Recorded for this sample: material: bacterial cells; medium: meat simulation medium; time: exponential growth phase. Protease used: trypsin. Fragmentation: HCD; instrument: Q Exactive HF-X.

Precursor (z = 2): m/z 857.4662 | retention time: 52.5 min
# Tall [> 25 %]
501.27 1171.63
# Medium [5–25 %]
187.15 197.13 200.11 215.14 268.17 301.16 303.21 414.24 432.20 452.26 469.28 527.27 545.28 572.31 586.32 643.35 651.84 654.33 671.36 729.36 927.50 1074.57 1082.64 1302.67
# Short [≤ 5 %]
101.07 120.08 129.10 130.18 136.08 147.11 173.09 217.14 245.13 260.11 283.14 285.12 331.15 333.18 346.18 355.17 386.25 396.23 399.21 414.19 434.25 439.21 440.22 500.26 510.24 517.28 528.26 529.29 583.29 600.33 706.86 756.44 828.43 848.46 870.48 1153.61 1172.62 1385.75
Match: QSISSEPVIVAEEVAR [about even]
Observed mass: 1712.918 Da
Fragment matches: 1082.64 (y10+) | 1385.75 (y13+ +SSE) | 101.07 (a1+) | 848.46 (parent-H2O++)